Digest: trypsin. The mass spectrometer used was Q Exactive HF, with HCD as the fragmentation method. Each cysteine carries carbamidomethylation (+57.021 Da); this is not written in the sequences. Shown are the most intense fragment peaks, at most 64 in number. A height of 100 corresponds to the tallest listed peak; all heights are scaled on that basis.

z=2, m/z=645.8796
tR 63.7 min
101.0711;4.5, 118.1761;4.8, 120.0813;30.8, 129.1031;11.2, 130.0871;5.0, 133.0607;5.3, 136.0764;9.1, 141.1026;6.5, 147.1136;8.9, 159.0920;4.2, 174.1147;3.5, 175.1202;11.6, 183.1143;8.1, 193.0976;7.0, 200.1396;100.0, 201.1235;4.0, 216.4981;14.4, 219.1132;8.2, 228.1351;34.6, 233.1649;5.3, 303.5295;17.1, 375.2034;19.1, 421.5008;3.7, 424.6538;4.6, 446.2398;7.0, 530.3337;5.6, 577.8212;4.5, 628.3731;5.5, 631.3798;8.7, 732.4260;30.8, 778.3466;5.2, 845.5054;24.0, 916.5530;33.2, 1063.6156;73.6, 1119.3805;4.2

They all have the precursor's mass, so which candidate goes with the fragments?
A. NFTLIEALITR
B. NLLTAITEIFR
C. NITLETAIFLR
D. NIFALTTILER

Answer: D

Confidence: 0.99
Peak annotations: y1 +R 175.1202 | y4 +ILE 530.3337 | y5 +T 631.3798 | y6 +T 732.4260 | y7 +L 845.5054 | y8 +A 916.5530 | y9 +F 1063.6156 | b2 +NI 228.1351 | b3 +F 375.2034 | b4 +A 446.2398 | a2 200.1396 | internal FA 219.1132 | F immonium 120.0813